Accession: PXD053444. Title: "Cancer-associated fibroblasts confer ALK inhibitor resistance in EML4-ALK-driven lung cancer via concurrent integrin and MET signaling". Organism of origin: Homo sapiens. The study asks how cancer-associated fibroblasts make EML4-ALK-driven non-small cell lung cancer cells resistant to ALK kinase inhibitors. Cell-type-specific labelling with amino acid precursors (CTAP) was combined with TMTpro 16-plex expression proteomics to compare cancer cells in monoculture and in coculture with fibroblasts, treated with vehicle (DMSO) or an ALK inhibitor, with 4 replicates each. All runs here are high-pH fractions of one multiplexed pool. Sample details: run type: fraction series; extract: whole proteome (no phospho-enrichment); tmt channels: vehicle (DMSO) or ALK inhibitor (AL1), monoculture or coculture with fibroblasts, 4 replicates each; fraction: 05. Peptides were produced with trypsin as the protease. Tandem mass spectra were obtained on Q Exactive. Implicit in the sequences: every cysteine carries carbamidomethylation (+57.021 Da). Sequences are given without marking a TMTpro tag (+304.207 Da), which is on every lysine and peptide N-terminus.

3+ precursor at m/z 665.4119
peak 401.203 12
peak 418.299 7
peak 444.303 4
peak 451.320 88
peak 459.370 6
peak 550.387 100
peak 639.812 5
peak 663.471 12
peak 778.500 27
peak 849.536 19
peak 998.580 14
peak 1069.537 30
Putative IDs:
* SHKSPADIVK	near certain, 99%
Mods: only the fixed ones | Error: -0.2 ppm | Explained intensity: 76% | Protein match: Calcium-binding protein 39 (CAB39, Q9Y376) | Residues: 8-17 | Organism: Homo sapiens | Order not fixed by the main ion series: S1-P5
Annotated peaks:
451.32  y1
550.39  y2
663.47  y3
778.50  y4
849.54  y5